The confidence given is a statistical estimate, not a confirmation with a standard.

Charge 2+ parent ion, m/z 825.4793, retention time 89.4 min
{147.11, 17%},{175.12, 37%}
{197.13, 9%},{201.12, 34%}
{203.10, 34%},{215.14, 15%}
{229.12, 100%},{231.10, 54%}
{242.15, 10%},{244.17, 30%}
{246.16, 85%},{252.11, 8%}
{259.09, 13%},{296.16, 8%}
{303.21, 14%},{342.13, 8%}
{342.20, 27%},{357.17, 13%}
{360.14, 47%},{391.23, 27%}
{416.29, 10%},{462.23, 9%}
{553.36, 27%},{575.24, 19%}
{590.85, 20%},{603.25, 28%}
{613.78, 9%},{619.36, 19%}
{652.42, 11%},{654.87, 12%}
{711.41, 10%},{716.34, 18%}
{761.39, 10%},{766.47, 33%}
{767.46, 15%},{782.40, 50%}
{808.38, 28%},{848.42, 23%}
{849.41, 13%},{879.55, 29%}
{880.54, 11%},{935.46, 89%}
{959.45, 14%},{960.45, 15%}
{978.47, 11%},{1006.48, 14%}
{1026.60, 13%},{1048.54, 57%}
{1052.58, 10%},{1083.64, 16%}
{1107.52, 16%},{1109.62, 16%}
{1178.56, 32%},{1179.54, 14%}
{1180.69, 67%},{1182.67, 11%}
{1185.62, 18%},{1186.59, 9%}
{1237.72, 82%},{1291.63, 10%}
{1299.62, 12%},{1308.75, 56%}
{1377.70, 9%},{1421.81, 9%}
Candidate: VEIAGPGFINVHLRK
Confidence: 0.99
Not ruled out: nothing close
Share of listed intensity explained: 38% | Cleavages seen: 12 of 14 | Protein match: Arginine--tRNA ligase, cytoplasmic (RARS1, P54136) | Location: 154-168 | Species: Homo sapiens
Peak annotations:
mz,ion
147.11,y1
201.12,a2
229.12,b2
242.15,IAG internal
303.21,y2
342.20,b3
416.29,y3
553.36,y4
590.85,y10^2
619.36,y11^2
652.42,y5
654.87,y12^2
711.41,y13^2
766.47,y6
879.55,y7
1083.64,y9
1180.69,y10
1237.72,y11
1308.75,y12
1421.81,y13

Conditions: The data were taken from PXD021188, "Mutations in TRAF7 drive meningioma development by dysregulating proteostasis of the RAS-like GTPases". Sample species: Homo sapiens. The sample was digested using trypsin. The data come from Q Exactive HF.